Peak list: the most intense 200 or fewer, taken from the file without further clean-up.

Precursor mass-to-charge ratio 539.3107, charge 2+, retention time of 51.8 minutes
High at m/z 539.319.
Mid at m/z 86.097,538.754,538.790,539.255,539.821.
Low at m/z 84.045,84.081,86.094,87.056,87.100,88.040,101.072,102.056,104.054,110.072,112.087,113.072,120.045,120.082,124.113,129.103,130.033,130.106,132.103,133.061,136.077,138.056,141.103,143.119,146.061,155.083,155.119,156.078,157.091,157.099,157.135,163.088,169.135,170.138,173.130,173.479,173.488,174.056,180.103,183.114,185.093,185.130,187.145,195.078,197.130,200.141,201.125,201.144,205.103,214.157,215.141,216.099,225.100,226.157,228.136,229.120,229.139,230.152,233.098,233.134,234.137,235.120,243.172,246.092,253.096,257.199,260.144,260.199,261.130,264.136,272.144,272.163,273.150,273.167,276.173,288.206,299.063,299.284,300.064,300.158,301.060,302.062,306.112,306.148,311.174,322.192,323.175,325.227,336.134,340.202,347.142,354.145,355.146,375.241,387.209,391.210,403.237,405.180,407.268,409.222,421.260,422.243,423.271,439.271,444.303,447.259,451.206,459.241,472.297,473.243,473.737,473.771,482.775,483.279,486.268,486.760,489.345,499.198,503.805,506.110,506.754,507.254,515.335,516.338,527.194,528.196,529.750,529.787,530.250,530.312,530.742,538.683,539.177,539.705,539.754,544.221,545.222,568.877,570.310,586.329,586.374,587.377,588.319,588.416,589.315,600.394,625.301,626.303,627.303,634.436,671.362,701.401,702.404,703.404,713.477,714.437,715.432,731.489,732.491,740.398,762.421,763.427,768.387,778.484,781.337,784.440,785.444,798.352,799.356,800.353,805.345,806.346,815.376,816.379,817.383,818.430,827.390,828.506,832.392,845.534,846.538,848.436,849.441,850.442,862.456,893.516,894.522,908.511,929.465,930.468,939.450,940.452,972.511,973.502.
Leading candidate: TMNPKVFKL
Confidence: confident, 99%
Modified residues: none | Chemical formula: C50H84N12O12S | Calculated monoisotopic mass: 1076.6052 Da | Share of listed intensity explained: 43% | Bond coverage: 6 of 8 | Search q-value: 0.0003 | Protein's organism: Homo sapiens
Ions assigned: 132.103 [y1], 260.199 [y2], 407.268 [y3], 634.436 [y5], 731.489 [y6], 845.534 [y7], 423.271 [y7++], 233.098 [b2], 347.142 [b3], 671.362 [b6], 818.430 [b7], 473.771 [b8++], 243.172 [y2-NH3], 828.506 [y7-NH3], 205.103 [a2], 530.312 [p-H2O++], 539.319 [p++], 325.227 [internal-PKV], 340.202 [internal-NPK], 375.241 [internal-KVF], 439.271 [internal-NPKV], 472.297 [internal-PKVF], 600.394 [internal-PKVFK], 84.081 [K-NH3 immonium], 86.097 [L/I immonium], 87.056 [N immonium], 104.054 [M immonium], 120.082 [F immonium], 87.100 [L/I immonium isotope], 539.821 [p++ isotope], 732.491 [y6 isotope], 846.538 [y7 isotope]

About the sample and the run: Organism of origin: Homo sapiens. The sample: run type: fraction series; strain: SK-N-MC expressing HLA-A*02:01; material: cells; health: Ewing sarcoma; treatment: interferon gamma; dose: 100 IU/mL; time: 24 h; extract: HLA class I peptides (bb7.2 immunoprecipitation); fraction: 2. A protease was not used on the sample before the peptides were measured. Fragmentation by HCD; spectra measured on Orbitrap Fusion.